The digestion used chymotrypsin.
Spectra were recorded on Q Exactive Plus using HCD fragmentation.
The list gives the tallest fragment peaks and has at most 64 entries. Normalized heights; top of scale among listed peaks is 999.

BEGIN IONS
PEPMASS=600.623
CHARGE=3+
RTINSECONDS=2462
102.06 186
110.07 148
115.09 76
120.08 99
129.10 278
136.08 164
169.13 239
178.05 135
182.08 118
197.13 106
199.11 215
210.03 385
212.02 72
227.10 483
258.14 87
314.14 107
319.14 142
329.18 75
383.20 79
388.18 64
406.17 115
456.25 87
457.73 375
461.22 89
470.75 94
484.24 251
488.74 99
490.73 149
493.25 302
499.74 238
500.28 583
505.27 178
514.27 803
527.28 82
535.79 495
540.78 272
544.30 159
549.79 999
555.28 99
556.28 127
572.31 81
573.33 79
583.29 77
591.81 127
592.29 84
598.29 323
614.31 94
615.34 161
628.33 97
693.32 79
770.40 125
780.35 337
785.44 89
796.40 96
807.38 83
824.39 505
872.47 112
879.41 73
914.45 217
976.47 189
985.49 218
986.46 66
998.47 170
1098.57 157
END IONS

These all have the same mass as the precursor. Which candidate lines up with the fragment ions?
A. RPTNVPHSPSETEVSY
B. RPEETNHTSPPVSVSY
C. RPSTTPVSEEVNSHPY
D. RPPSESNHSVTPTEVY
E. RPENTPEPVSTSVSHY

Answer E: RPENTPEPVSTSVSHY. Tally of matched b and y ions: 1 for A, 2 for B, 1 for C, 1 for D and 12 for E.

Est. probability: 99%
Identified fragments: 824.39 = b7 | 780.35 = y7 | 598.29 = b5 | 976.47 = y9 | 102.06 = imm E | 136.08 = imm Y | 110.07 = imm H | 319.14 = y2 | 182.08 = y1 | 406.17 = y3 | 488.74 = y9^2 | 796.40 = a7 | 461.22 = b8^2 | 693.32 = y6 | 383.20 = b3 | 879.41 = y8